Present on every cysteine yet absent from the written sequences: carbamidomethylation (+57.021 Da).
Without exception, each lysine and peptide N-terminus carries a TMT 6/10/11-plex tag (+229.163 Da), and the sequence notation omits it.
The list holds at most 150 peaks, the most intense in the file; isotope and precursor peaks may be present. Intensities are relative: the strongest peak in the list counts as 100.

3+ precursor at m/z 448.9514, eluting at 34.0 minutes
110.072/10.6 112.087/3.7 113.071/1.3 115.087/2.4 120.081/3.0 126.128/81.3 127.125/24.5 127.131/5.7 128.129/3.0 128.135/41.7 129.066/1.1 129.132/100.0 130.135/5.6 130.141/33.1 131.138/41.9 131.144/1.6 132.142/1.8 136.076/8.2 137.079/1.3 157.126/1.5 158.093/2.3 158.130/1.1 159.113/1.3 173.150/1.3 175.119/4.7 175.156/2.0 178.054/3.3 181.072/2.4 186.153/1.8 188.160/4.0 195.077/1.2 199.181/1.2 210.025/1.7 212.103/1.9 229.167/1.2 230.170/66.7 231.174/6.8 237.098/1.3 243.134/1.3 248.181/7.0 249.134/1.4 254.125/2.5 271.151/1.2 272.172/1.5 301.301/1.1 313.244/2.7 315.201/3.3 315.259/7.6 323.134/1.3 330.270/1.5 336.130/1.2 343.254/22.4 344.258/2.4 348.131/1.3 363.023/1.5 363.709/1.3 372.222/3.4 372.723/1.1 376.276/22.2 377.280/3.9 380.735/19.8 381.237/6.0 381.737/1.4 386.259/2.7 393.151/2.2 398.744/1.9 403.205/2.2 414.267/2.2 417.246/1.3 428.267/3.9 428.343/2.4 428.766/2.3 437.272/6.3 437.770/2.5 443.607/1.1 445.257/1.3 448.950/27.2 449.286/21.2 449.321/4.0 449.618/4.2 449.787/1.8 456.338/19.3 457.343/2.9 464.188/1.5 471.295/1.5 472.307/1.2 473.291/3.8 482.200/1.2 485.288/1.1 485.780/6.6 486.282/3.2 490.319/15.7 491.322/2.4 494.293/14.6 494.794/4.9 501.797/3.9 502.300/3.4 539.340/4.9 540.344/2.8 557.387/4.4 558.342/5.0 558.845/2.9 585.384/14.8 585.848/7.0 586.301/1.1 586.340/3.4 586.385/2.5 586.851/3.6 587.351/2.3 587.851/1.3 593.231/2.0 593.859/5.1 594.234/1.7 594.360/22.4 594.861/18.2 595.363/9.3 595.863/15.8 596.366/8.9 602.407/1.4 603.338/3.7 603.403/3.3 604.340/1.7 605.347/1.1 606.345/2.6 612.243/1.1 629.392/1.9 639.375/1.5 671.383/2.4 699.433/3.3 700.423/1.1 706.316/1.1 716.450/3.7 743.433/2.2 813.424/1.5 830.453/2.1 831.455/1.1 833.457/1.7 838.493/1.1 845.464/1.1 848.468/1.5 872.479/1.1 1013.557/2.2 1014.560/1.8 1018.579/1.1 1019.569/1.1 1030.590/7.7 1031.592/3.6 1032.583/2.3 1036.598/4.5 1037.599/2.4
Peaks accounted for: 376.276 [y1 +K], 490.319 [y2 +N], 380.735 [y4++ +NR], 445.257 [y5++ +E], 501.797 [y6++ +L], 343.254 [b1 +L], 456.338 [b2 +L], 585.384 [b3 +E], 428.267 [b5++ +NR], 485.288 [b6++ +N], 472.307 [y2-H2O], 473.291 [y2-NH3], 629.392 [y3-NH3], 315.201 [y3-NH3++], 743.433 [y4-NH3], 372.222 [y4-NH3++], 872.479 [y5-NH3], 838.493 [b5-NH3], 315.259 [a1], 428.343 [a2], 557.387 [a3], 448.950 [precursor+++], 112.087 [immonium R-NH3], 230.170 [intact tag], 126.128 [reporter], 127.125 [reporter], 127.131 [reporter], 128.129 [reporter], 128.135 [reporter], 129.132 [reporter], 130.135 [reporter], 130.141 [reporter], 131.138 [reporter], 131.144 [reporter], 132.142 [reporter isotope], 231.174 [intact tag isotope], 344.258 [b1 isotope], 372.723 [y4-NH3++ isotope], 377.280 [y1 isotope], 381.237 [y4++ isotope], 381.737 [y4++ 2nd isotope], 428.766 [b5++ isotope], 449.286 [precursor+++ isotope], 449.618 [precursor+++ 2nd isotope], 457.343 [b2 isotope], 491.322 [y2 isotope], 502.300 [y6++ isotope]
Possible peptides:
  LLENRNK | almost certain, 99%
Modifications: only the fixed ones; Elemental formula: C53[13C]8H107N15[15N]2O16; Calculated monoisotopic mass: 1343.8291 Da; Bonds covered: 5 of 6; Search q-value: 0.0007; Order not shown by the fragments: N4-R5

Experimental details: Enzymatic digestion was performed using trypsin.